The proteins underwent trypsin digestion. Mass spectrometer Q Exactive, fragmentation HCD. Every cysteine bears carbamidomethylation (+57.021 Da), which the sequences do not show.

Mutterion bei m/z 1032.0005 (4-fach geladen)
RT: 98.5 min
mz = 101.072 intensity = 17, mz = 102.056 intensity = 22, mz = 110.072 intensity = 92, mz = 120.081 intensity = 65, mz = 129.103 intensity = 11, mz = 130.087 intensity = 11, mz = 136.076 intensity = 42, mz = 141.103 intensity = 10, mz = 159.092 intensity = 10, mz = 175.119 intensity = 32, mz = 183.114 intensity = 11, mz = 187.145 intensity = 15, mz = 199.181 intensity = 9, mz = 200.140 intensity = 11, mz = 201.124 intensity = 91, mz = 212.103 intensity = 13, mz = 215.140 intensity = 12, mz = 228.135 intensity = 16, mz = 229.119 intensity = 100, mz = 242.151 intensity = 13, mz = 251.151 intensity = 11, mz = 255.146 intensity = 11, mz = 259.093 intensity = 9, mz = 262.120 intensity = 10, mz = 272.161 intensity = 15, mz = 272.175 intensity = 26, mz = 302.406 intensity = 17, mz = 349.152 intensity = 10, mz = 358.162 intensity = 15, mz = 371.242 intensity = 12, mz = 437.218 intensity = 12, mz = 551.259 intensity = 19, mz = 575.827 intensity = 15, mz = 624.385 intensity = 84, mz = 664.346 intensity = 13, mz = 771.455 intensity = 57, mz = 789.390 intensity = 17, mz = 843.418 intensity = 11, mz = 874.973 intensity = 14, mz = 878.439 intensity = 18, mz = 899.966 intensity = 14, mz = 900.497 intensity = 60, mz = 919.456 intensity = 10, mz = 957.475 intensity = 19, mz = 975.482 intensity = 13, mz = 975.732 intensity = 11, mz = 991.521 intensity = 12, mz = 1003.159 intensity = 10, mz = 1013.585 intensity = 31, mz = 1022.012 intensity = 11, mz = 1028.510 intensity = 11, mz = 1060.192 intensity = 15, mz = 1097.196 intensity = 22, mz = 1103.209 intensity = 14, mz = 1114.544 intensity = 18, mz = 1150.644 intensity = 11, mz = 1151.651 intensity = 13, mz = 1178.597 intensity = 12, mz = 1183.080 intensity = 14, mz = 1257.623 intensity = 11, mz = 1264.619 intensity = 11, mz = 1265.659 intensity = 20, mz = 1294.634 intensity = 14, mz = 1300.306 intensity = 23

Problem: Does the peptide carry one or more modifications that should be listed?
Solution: None.

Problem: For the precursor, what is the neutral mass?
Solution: 4123.973 Da, from (m/z − 1.00728) × 4.

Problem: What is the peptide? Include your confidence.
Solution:
1) VEESFNLQATHDLLYHWQDLEQYDHLEFPGVVPR (confidence 99%)

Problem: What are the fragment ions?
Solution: 229.119: b2 | 110.072: imm. H | 201.124: a2 | 624.385: y6 | 120.081: imm. F | 900.497: y8 | 771.455: y7 | 136.076: imm. Y | 175.119: y1 | 1013.585: y9 | 272.175: y2 | 102.056: imm. E | 1265.659: y11 | 957.475: y16++ | 1114.544: y18++ | 101.072: imm. Q | 228.135: int(NL) | 358.162: b3 | 1060.192: y26+++ | 575.827: y10++ | 1183.080: y19++ | 899.966: y15++ | 1151.651: y10 isotope | 242.151: int(LQ) | 1178.597: y29+++ | 371.242: y3 | 1150.644: y10 | 843.418: y14++ | 200.140: int(NL-CO) | 1264.619: y20++ | 251.151: int(HL) | 255.146: y2-NH3 | 262.120: int(FN) | 159.092: imm. W | 349.152: int(SFN) | 259.093: int(EE)

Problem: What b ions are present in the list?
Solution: b2 and b3.

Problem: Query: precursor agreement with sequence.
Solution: The calculated value is m/z 1031.9999, and the resulting error is +0.6 ppm.

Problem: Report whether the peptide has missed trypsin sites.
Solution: No.

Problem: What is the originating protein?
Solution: Dol-P-Man:Man(7)GlcNAc(2)-PP-Dol alpha-1,6-mannosyltransferase (ALG12, Q9BV10), residues 33 to 66.